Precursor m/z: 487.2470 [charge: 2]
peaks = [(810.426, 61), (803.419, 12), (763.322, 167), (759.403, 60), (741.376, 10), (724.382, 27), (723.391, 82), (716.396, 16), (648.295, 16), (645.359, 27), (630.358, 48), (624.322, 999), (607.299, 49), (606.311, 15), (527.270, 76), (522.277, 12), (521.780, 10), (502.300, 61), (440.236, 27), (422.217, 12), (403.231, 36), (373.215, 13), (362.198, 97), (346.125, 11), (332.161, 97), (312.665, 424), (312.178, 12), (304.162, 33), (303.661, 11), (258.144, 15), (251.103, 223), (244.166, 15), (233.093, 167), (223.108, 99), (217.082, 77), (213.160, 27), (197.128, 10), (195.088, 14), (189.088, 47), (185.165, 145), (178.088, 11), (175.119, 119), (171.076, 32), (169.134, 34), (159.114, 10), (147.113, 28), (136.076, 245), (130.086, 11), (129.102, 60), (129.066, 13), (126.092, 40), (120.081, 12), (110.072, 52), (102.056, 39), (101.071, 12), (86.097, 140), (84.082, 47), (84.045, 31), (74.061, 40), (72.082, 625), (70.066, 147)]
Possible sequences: {"YSVPSQHR": "confident"}
Mods: none; Theoretical neutral mass: 972.4777 Da; Mass error: +1.8 ppm; Backbone bonds with an ion: 7 of 7; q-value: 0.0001; Observed mass: 972.479 Da; Residues the ladder does not order: none
Interpreted peaks: 175.119 (y1) | 312.178 (y2) | 440.236 (y3) | 527.270 (y4) | 624.322 (y5) | 312.665 (y5²⁺) | 723.391 (y6) | 362.198 (y6²⁺) | 810.426 (y7) | 251.103 (b2) | 606.311 (y5-H2O) | 607.299 (y5-NH3) | 303.661 (y5-H2O²⁺) | 233.093 (b2-H2O) | 332.161 (b3-H2O) | 223.108 (a2) | 169.134 (int VP-CO) | 197.128 (int VP) | 70.066 (Imm-P) | 72.082 (Imm-V) | 84.045 (Imm-Q-NH3) | 101.071 (Imm-Q) | 110.072 (Imm-H) | 136.076 (Imm-Y)
Probably mixed in: TDEQVVER, charge 2, m/z 488.24; its peaks: 217.082 (b2) | 304.162 (y2) | 346.125 (b3) | 403.231 (y3) | 502.300 (y4) | 630.358 (y5) | 759.403 (y6)

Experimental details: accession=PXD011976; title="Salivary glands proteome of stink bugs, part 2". The sample was obtained from Nezara viridula. Conditions of this sample: material: salivary glands; sex and stage: mature female; extract: soluble protein extract, trypsin digest. Enzyme: trypsin. The instrument was Q Exactive Plus.